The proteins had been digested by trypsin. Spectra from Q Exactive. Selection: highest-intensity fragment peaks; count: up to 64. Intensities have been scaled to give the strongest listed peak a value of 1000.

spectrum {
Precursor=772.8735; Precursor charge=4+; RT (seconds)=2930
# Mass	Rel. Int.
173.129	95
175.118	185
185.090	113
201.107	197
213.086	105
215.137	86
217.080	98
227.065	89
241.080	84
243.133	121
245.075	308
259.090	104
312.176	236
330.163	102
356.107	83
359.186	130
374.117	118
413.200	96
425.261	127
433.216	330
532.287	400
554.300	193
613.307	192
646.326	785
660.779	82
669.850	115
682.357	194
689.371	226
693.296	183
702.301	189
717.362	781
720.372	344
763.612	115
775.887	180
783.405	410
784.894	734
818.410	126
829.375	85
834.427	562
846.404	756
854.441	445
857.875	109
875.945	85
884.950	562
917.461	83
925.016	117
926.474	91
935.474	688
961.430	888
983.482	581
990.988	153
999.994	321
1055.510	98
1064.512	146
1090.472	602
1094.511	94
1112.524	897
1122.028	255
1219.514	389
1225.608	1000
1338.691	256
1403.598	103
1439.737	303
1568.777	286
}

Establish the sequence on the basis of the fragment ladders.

A neutral mass of 3087.465 Da follows from the precursor at m/z 772.8735 with charge 4+.

y-ion ladder, read starting at the C-terminus, from H2O plus a proton (19.018):
y1 175.118: +156.100 = R
y2 312.176: +137.058 = H
y3 425.261: +113.085 = L/I
y4 554.300: +129.039 = E
y5 682.357: +128.057 = Q
y6 783.405: +101.048 = T
y7 854.441: +71.036 = A
y8 983.482: +129.041 = E
y9 1112.524: +129.042 = E
y10 1225.608: +113.084 = L/I
y11 1338.691: +113.083 = L/I
y12 1439.737: +101.046 = T
y13 1568.777: +129.040 = E
Interval from the last y ion to the full peptide (MH+): 1519.70 = unidentified residues

From a start of one proton (1.007), the b ions read from the N-terminal end:
b 433.216: +432.209 = unidentified residues
b 532.287: +99.071 = V
b 646.326: +114.039 = N
b 717.362: +71.036 = A
b 846.404: +129.042 = E
b 961.430: +115.026 = D
b 1090.472: +129.042 = E
b 1219.514: +129.042 = E

b 1219.514 plus y 1568.777 differs from the neutral mass plus two protons by 301.19 = unidentified residues

Together the steps give [gap 432.209]VNAEDEE[gap 301.19]ETLLEEATQELHR, with each open stretch written as its mass. Each L may be isoleucine.

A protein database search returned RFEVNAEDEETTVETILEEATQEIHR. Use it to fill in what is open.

The gap of 432.209 is RFE, calculated 432.212.
The gap of 301.19 is TTV, calculated 301.164.
Whole peptide: calculated 3087.463 Da, measured 3087.465.

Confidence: confident, 99%
Assignments:
mz,ion
175.118,y1+
215.137,internal TI
217.080,internal ED-CO
227.065,internal ED-H2O
241.080,internal EE-H2O
243.133,internal LE
245.075,internal ED
259.090,internal EE
312.176,y2+
330.163,internal TVE
356.107,internal EDE-H2O
359.186,b6++
374.117,internal EDE
425.261,y3+
433.216,b3+
532.287,b4+
554.300,y4+
613.307,y10++
646.326,b5+
660.779,b11++
669.850,y11++
682.357,y5+
689.371,a6+
702.301,b12-H2O++
717.362,b6+
720.372,y12++
775.887,y13-H2O++
783.405,y6+
784.894,y13++
818.410,a7+
829.375,b7-NH3+
834.427,y14++
846.404,b7+
854.441,y7+
875.945,y15-H2O++
884.950,y15++
926.474,y16-H2O++
935.474,y16++
961.430,b8+
983.482,y8+
990.988,y17-H2O++
999.994,y17++
1055.510,y18-H2O++
1064.512,y18++
1090.472,b9+
1094.511,y9-H2O+
1112.524,y9+
1122.028,y19++
1219.514,b10+
1225.608,y10+
1338.691,y11+
1403.598,b12-H2O+
1439.737,y12+
1568.777,y13+